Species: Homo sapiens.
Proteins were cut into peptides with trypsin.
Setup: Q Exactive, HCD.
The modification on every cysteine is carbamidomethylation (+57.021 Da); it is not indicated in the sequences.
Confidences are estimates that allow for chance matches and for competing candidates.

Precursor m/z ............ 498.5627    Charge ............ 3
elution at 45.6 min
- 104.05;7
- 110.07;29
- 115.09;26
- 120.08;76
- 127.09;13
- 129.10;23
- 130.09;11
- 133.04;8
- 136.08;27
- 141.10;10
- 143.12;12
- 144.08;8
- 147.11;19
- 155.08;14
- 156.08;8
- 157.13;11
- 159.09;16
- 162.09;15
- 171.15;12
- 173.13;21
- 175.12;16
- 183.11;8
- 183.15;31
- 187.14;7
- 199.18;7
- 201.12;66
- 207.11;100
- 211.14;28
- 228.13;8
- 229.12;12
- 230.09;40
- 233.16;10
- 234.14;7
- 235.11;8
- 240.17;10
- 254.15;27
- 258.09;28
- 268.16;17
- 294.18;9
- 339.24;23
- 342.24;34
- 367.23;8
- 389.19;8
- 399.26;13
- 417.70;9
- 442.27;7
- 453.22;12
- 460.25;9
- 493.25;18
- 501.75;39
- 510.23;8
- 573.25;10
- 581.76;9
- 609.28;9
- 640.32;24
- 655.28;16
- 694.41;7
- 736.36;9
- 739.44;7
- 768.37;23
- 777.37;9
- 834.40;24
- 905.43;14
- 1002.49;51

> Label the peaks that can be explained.
207.11 = a2 | 120.08 = immonium F | 1002.49 = y9 | 501.75 = y9 2+ | 110.07 = immonium H | 834.40 = y7 | 640.32 = y5 | 493.25 = y4 | 175.12 = y1 | 905.43 = y8 | 453.22 = y8 2+ | 573.25 = y10-NH3 2+ | 581.76 = y10 2+ | 417.70 = y7 2+ | 777.37 = y6 | 389.19 = y6 2+ | 235.11 = b2 | 133.04 = immonium C(cam)

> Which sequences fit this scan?
SFPCPAGHFNGFR, near certain

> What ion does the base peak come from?
The peak at m/z 207.11 belongs to a2, i.e. the first 2 residues (SF), charge 1+, minus CO.

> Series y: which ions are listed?
y1, y4, y5, y6, y7, y8, y9 and y10.

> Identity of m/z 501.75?
m/z 501.75 is assigned as y9 2+, that is, the last 9 residues (PAGHFNGFR), charge 2+.

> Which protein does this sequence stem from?
Galectin-3-binding protein (LGALS3BP, Q08380), residues 558 to 570.